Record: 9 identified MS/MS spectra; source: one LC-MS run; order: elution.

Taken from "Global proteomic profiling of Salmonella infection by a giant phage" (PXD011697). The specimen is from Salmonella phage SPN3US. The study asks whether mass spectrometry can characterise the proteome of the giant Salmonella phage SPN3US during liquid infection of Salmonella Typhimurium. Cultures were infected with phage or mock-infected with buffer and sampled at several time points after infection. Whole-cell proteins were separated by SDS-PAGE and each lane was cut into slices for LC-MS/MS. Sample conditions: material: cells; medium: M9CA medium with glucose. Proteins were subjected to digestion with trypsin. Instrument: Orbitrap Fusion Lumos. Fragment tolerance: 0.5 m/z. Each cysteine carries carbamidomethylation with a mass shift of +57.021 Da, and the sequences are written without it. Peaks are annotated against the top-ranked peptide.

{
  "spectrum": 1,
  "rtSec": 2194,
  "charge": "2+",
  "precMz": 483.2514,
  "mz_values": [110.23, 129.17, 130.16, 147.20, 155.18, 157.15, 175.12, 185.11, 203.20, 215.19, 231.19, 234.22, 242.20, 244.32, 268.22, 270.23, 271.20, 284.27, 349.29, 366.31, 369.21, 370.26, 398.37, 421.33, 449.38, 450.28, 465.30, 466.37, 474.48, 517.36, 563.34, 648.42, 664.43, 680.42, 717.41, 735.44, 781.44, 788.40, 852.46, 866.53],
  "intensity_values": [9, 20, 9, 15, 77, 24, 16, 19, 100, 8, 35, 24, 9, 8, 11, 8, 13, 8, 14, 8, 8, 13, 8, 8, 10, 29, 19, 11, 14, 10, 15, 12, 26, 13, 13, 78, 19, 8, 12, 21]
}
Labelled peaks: a2 at 203.20; y7 at 735.44; b2 at 231.19; y4 at 450.28; y6 at 664.43; y2 at 234.22; y8 at 866.53; y1-H2O at 129.17; y5 at 563.34; y1 at 147.20; y3 at 349.29; prec-H2O²⁺ at 474.48; y7-H2O at 717.41; b3-H2O at 284.27
Leading candidate: VMATITDSK [0.99]
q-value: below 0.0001
Precursor neutral mass: 964.488 Da

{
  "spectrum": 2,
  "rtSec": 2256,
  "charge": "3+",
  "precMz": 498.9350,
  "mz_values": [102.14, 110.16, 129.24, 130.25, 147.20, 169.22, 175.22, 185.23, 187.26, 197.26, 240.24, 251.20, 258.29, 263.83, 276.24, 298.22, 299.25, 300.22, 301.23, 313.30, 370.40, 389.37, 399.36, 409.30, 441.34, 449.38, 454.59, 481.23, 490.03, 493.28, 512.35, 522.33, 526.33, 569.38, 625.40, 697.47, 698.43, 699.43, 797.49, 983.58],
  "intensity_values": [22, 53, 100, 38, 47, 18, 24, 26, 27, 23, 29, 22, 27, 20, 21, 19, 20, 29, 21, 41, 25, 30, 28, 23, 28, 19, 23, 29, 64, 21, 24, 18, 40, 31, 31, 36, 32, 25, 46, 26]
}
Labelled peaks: b2²⁺ or y1-H2O at 129.24; imm(H) at 110.16; y1 at 147.20; y7 at 797.49; y5²⁺ at 313.30; y4 at 526.33; y5 at 625.40; b6 at 569.38; y3 at 389.37; b2-NH3 at 240.24; b4 at 441.34; y7²⁺ at 399.36; y2-H2O at 258.29; y9 at 983.58; b5 at 512.35; y2 at 276.24; prec-H2O³⁺ at 493.28; y4²⁺ at 263.83
Leading candidate: KQLAAGEGDVHIEK [0.99]
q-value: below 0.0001
Precursor neutral mass: 1493.783 Da

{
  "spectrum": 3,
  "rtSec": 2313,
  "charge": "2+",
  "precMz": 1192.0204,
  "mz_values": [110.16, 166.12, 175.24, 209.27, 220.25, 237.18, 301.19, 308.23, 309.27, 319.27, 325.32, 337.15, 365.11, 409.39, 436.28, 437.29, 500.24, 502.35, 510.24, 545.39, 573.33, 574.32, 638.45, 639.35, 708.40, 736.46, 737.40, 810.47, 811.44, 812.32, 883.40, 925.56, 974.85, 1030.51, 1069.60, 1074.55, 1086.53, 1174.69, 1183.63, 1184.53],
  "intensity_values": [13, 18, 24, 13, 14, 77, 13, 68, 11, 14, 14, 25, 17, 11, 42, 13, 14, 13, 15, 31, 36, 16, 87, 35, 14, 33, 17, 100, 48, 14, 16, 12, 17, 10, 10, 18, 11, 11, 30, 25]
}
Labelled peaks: y7 at 810.47; y5 at 638.45; b2 at 237.18; b3 at 308.23; y7+i at 811.44; b4 at 436.28; b5 at 573.33; y5+i at 639.35; b6 at 736.46; a5 at 545.39; y11 at 1183.63; y11+i at 1184.53; y1 at 175.24; b6+i at 737.40; b7 at 883.40; b5+i at 574.32; y4 at 510.24; a6 at 708.40; imm(H) at 110.16; a2 at 209.27; b4+i at 437.29; y8 at 925.56; y3 at 409.39; y10 at 1069.60
Leading candidate: VHAQHYFSDDNGSDGDKTYAR [0.99]
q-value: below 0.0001
Precursor neutral mass: 2382.026 Da

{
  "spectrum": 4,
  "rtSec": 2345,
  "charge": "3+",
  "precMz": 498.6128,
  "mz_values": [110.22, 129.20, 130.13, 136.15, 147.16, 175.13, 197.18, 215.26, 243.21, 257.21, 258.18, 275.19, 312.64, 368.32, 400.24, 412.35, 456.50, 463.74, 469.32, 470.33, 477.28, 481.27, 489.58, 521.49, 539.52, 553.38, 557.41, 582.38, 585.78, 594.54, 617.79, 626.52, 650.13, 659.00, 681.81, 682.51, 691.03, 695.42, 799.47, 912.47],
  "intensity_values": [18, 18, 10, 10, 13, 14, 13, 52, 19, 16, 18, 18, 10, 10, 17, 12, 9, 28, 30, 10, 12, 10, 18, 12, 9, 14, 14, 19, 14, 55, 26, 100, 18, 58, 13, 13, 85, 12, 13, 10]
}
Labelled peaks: y11²⁺ at 626.52; y12²⁺ at 691.03; a2 at 215.26; y4 at 469.32; y5 at 582.38; b2 at 243.21; y2 at 275.19; imm(H) at 110.22; y1-H2O at 129.20; y2-NH3 at 258.18; b7²⁺ at 400.24; y2-H2O at 257.21; b5 at 553.38; y1 at 147.16; b7 at 799.47; y6 at 695.42; y3 at 412.35; y4+i at 470.33; b8 at 912.47
Leading candidate: LEGRPVM[Oxidation]IIGHQK [0.99]
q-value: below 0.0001
Precursor neutral mass: 1492.817 Da

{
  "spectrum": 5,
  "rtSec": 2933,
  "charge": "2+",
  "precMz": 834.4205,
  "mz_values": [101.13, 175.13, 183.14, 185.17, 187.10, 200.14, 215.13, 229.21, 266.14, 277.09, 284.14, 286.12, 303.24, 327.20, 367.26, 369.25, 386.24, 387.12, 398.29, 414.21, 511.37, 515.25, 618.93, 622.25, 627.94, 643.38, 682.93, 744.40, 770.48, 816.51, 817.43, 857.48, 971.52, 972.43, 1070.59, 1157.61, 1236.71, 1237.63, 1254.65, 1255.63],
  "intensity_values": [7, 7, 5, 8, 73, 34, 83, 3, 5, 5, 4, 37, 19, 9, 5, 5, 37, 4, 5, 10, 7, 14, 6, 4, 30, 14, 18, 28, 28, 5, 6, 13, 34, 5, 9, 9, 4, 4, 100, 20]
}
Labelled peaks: y11 at 1254.65; b2 at 215.13; a2 at 187.10; y3 at 386.24; b3 at 286.12; y8 at 971.52; y11²⁺ at 627.94; y6 at 744.40; y11+i at 1255.63; y12-H2O²⁺ at 682.93; y5 at 643.38; y4 at 515.25; y7 at 857.48; b4 at 414.21; y9 at 1070.59; y10 at 1157.61; b5 at 511.37; y1 at 175.13; y11-H2O²⁺ at 618.93; y3-NH3 at 369.25; y8+i at 972.43; y11-NH3 at 1237.63; y11-H2O at 1236.71; y3+i at 387.12
Leading candidate: DVAQPSVNLTQEPNR [0.99]
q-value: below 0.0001
Precursor neutral mass: 1666.826 Da

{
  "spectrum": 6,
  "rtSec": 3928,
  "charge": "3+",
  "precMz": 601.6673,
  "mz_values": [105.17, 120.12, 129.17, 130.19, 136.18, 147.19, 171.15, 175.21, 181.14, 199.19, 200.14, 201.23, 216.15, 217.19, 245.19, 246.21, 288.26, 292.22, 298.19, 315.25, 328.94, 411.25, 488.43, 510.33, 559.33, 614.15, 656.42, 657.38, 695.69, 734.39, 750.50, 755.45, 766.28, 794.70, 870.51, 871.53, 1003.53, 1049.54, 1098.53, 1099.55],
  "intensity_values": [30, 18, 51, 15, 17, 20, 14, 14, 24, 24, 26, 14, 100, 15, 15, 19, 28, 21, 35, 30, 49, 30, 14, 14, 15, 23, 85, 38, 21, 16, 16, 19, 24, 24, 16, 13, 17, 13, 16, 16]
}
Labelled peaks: b2 at 216.15; y6 at 656.42; y1-H2O at 129.17; y6²⁺ at 328.94; y6+i at 657.38; b3-NH3 at 298.19; b3 at 315.25; y14²⁺ at 794.70; b2-NH3 at 199.19; y11²⁺ or b11-H2O²⁺ at 614.15; y12²⁺ at 695.69; y1 at 147.19; y2 at 246.21; y7 at 755.45; imm(Y) at 136.18; y8 at 870.51; y10 at 1098.53; y5 at 559.33; y4 at 488.43
Leading candidate: SQVVYKDIDVPAEIVK [0.99]
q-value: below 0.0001
Precursor neutral mass: 1801.980 Da

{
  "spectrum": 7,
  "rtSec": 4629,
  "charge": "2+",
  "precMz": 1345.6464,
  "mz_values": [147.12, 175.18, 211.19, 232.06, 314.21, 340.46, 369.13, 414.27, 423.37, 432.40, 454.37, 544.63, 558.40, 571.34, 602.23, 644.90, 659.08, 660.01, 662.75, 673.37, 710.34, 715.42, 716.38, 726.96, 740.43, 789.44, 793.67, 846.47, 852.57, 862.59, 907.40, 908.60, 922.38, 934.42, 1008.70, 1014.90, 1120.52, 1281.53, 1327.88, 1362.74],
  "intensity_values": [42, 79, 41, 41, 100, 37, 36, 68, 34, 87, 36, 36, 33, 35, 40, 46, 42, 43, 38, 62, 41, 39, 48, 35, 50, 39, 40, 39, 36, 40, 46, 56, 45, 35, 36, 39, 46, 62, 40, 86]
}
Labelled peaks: b3 at 314.21; y4 at 432.40; y13 at 1362.74; y1 at 175.18; y7 at 673.37; y9 at 907.40; y2 at 232.06; b7 at 715.42; y10 at 1008.70
Leading candidate: EALLGCASPEHYPEQTSFLGASIGR [0.90]
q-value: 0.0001
Precursor neutral mass: 2689.278 Da

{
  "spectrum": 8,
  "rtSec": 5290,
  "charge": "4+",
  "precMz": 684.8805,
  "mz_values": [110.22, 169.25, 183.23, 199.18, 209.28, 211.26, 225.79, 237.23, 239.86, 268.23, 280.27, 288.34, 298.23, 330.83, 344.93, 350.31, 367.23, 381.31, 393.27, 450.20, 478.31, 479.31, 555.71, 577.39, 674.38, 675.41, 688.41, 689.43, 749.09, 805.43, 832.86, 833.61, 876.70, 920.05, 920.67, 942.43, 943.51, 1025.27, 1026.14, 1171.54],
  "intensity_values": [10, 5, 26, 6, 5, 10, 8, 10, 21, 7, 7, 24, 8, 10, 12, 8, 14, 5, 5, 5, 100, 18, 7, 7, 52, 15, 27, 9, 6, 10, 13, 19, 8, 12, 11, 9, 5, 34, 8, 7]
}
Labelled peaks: b4 at 478.31; y6 at 674.38; y19²⁺ at 1025.27; b6 at 688.41; b5²⁺ at 288.34; b4²⁺ at 239.86; b4+i at 479.31; y6+i at 675.41; y15²⁺ at 832.86; b6²⁺ at 344.93; y17²⁺ at 920.05; y7 at 805.43; b2 at 237.23; y8 at 942.43; b6+i at 689.43; b3 at 350.31; y16²⁺ at 876.70; y15³⁺ at 555.71; y10 at 1171.54; y5 at 577.39; y13²⁺ at 749.09; a2 at 209.28; y8+i at 943.51; b7²⁺ at 393.27
Leading candidate: HVLQPLPLSSPAVIITQHMPPGFTR [0.99]
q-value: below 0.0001
Precursor neutral mass: 2735.493 Da

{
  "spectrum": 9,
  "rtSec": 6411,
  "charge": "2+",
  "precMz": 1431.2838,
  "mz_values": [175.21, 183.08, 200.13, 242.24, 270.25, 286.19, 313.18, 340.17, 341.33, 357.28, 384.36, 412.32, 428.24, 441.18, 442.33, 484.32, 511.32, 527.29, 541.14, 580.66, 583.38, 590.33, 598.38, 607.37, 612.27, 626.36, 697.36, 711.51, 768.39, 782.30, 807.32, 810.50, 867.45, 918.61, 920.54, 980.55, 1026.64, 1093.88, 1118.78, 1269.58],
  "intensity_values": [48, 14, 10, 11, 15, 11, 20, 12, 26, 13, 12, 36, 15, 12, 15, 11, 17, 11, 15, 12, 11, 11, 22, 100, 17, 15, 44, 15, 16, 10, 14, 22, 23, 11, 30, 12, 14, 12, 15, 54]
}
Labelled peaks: y5 at 607.37; y11 at 1269.58; y1 at 175.21; b8 at 697.36; b5 at 412.32; y8 at 920.54; b4 at 341.33; b10 at 867.45; b9 at 810.50; a7 at 598.38; a4 at 313.18; b6 at 511.32; b3 at 270.25; b7 at 626.36; y20²⁺ at 1118.78; y7 at 807.32; y18²⁺ at 1026.64; b11 at 980.55; a5 at 384.36; a3 at 242.24; y5-NH3 at 590.33
Leading candidate: AVVAAVDALGLLEEIKPHDLTVPYGDR [0.90]
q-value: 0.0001
Precursor neutral mass: 2860.553 Da